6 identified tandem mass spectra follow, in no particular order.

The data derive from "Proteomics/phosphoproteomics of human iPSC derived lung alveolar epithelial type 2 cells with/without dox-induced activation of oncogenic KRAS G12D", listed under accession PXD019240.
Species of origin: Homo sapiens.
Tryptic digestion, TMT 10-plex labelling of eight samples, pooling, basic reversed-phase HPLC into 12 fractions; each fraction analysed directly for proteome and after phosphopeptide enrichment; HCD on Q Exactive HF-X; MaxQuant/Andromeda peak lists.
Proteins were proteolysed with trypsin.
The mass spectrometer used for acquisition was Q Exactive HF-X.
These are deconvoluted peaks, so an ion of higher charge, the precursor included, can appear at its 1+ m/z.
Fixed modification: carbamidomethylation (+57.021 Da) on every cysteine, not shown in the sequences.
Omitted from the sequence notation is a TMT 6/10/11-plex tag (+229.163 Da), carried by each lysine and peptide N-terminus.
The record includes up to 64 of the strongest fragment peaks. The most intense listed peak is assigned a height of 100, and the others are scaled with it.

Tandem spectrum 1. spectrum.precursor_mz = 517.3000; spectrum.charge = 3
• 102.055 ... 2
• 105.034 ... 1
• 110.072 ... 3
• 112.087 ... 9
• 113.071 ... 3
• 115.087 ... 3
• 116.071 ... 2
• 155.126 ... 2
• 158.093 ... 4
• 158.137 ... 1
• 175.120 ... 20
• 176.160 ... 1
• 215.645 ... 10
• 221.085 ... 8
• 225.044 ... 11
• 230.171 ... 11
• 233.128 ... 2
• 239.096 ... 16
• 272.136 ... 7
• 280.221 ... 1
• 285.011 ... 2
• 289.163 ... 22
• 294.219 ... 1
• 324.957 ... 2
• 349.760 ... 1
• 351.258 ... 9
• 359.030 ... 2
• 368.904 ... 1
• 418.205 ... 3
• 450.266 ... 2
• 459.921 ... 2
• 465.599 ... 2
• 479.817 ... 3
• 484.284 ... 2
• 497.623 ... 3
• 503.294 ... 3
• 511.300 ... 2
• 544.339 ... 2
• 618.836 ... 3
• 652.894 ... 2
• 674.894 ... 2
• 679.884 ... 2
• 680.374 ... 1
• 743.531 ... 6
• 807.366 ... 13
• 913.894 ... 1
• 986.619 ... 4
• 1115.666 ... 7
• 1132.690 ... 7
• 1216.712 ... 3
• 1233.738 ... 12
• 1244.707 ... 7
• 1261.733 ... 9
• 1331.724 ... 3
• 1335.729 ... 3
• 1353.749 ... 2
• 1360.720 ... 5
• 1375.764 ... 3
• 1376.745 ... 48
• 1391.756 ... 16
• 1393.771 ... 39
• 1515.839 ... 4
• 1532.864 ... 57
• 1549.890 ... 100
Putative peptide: KRPYEENR
Confidence: confident
Precursor error: +0.2 ppm; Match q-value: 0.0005; Organism: Homo sapiens; Precursor neutral mass: 1548.878 Da
Ions assigned: 175.12 (y1), 289.16 (y2), 418.21 (y3), 807.37 (y6), 294.22 (b1²⁺), 743.53 (b2), 1132.69 (b5), 1261.73 (b6), 158.09 (y1-NH3), 272.14 (y2-NH3), 986.62 (b4-NH3), 1115.67 (b5-NH3), 1244.71 (b6-NH3), 679.88 (b7-NH3²⁺), 1233.74 (a6), 511.30 (precursor-H2O³⁺), 1549.89 (precursor), 102.06 (immonium E), 112.09 (immonium R-NH3), 230.17 (whole tag)

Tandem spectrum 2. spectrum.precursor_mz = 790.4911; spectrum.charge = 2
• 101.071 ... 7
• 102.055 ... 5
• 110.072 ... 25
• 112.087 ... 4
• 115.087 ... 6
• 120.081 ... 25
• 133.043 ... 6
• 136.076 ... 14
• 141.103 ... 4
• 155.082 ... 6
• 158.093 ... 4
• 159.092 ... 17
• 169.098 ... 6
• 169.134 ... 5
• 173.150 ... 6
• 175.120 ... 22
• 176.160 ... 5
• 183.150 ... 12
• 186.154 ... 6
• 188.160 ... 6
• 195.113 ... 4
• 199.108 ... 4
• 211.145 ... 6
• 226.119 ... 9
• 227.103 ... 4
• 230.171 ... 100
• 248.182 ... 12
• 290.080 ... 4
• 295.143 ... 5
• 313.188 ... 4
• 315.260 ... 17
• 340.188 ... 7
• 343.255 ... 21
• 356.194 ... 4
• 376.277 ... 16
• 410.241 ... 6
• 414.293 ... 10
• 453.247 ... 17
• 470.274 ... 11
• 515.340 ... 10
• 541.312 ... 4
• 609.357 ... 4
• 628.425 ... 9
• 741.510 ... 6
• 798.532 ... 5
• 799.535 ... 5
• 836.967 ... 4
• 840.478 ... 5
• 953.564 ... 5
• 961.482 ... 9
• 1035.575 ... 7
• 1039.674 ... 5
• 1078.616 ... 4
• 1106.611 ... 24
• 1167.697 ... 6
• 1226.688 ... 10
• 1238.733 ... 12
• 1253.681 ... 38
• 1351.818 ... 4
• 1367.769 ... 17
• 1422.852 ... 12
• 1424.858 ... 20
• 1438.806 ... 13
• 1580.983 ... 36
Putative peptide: LATLLGLQAPPTR
Confidence: confident
Precursor error: +1.0 ppm; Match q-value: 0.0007; Organism: Homo sapiens; Precursor neutral mass: 1578.968 Da
Ions assigned: 175.12 (y1), 470.27 (y4), 541.31 (y5), 343.26 (b1), 414.29 (b2), 515.34 (b3), 628.43 (b4), 741.51 (b5), 798.53 (b6), 1039.67 (b8), 158.09 (y1-NH3), 356.19 (y3-NH3), 453.25 (y4-NH3), 315.26 (a1), 101.07 (immonium Q), 112.09 (immonium R-NH3), 230.17 (whole tag)

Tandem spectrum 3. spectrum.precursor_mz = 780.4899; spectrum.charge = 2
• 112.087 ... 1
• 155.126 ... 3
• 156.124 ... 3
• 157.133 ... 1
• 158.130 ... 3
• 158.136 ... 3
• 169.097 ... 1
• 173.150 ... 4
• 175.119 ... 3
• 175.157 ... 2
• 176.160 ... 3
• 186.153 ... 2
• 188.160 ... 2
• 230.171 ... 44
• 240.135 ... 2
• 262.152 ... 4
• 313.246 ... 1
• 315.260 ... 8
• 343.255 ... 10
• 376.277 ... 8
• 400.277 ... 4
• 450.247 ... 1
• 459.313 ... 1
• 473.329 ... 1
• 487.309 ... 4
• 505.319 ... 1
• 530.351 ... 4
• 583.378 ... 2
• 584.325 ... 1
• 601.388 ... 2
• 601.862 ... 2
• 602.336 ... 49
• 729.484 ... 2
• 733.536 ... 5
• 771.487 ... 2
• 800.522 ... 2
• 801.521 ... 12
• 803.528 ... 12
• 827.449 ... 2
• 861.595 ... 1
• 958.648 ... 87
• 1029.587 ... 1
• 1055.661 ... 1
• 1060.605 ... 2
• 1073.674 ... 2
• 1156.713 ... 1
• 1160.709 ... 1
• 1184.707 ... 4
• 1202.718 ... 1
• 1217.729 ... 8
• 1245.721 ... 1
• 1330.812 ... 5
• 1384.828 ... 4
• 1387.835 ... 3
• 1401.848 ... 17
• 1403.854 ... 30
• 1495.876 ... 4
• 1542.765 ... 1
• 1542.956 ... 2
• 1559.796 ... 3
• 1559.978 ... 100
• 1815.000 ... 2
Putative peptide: LGSDPQKK
Confidence: confident
Precursor error: +0.1 ppm; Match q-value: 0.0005; Organism: Homo sapiens; Precursor neutral mass: 1558.965 Da
Ions assigned: 376.28 (y1), 733.54 (y2), 861.60 (y3), 958.65 (y4), 1073.67 (y5), 1160.71 (y6), 1217.73 (y7), 343.26 (b1), 400.28 (b2), 487.31 (b3), 602.34 (b4), 827.45 (b6), 1184.71 (b7), 1055.66 (y5-H2O), 584.33 (b4-H2O), 315.26 (a1), 459.31 (a3), 1156.71 (a7), 771.49 (precursor-H2O²⁺), 1559.98 (precursor), 583.38 (int PQK), 230.17 (whole tag)

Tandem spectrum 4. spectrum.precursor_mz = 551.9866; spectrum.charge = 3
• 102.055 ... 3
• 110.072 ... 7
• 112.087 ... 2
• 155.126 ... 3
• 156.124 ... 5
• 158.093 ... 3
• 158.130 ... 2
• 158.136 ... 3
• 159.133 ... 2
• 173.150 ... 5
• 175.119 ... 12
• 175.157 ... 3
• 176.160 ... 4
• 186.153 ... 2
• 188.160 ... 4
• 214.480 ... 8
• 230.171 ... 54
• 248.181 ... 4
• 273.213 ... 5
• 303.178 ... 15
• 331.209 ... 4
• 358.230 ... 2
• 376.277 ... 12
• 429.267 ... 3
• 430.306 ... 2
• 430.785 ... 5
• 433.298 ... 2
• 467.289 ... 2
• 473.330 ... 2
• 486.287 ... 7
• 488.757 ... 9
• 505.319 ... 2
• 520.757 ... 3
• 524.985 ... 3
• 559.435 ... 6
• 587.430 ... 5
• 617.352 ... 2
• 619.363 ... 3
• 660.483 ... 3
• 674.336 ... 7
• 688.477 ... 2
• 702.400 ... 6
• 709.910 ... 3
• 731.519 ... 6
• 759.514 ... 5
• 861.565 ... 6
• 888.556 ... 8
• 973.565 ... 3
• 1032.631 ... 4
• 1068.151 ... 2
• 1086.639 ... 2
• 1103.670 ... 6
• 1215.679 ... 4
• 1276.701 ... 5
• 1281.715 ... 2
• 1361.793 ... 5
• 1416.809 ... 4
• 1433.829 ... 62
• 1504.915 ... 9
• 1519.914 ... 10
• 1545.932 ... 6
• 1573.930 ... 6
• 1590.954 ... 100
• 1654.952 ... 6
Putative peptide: KTAEM(ox)NEK
Confidence: fairly confident
Precursor error: +0.2 ppm; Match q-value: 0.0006; Organism: Homo sapiens; Precursor neutral mass: 1652.938 Da
Ions assigned: 376.28 (y1), 505.32 (y2), 619.36 (y3), 587.43 (b1), 688.48 (b2), 759.51 (b3), 888.56 (b4), 702.40 (y4-CH4SO), 559.44 (a1), 660.48 (a2), 731.52 (a3), 102.06 (immonium E), 230.17 (whole tag)

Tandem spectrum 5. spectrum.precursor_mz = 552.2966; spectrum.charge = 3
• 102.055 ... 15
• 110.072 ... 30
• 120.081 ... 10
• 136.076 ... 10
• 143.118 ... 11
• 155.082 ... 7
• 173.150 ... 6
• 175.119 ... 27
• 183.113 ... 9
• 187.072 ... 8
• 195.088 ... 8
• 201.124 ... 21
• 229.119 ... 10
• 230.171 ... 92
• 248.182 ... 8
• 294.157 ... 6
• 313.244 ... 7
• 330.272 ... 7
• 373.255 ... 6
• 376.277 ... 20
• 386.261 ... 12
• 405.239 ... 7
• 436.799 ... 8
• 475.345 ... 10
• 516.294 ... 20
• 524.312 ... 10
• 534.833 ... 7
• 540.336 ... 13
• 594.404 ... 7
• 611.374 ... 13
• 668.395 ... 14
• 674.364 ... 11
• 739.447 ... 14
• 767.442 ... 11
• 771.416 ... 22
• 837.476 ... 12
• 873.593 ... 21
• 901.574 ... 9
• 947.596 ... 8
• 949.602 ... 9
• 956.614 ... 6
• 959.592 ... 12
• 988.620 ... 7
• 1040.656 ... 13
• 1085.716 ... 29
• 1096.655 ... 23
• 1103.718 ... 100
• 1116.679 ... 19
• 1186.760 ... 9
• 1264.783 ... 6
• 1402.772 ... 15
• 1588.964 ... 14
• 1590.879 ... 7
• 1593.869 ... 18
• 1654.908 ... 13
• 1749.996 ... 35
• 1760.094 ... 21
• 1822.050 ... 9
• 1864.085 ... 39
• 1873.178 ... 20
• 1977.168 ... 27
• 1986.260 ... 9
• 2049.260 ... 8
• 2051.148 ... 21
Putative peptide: VGPGAGESPGTPPFR
Confidence: fairly confident
Precursor error: +0.1 ppm; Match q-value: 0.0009; Organism: Homo sapiens; Precursor neutral mass: 1653.868 Da
Ions assigned: 175.12 (y1), 516.29 (y4), 674.36 (y6), 771.42 (y7), 386.26 (b2), 540.34 (b4), 611.37 (b5), 668.40 (b6), 102.06 (immonium E), 120.08 (immonium F), 230.17 (whole tag)

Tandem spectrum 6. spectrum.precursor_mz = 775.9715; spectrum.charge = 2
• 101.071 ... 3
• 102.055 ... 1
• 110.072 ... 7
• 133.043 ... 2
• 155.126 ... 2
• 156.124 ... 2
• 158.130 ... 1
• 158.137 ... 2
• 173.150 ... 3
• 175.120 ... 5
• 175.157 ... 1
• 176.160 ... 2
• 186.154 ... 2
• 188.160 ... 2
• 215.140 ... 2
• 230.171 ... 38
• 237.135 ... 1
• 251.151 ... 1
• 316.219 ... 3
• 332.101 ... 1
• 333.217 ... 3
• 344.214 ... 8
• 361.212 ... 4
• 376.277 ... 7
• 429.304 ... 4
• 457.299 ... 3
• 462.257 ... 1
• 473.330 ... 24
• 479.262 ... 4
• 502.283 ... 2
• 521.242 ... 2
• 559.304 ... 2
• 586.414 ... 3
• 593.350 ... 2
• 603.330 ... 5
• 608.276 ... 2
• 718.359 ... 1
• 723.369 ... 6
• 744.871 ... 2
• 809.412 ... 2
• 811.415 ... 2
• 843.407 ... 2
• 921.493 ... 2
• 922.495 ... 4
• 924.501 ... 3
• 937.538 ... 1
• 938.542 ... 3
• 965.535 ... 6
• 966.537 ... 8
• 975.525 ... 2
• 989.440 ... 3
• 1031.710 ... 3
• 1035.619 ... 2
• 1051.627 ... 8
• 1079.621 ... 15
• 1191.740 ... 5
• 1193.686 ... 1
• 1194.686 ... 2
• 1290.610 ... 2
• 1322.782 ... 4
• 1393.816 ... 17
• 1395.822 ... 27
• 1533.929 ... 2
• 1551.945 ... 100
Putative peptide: MCSKLPK
Confidence: fairly confident
Precursor error: -0.5 ppm; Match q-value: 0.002; Organism: Homo sapiens; Precursor neutral mass: 1549.928 Da
Ions assigned: 376.28 (y1), 473.33 (y2), 586.41 (y3), 361.21 (b1), 521.24 (b2), 608.28 (b3), 965.54 (b4), 333.22 (a1), 937.54 (a4), 133.04 (immonium C(cam)), 230.17 (whole tag), 966.54 (b4 isotope)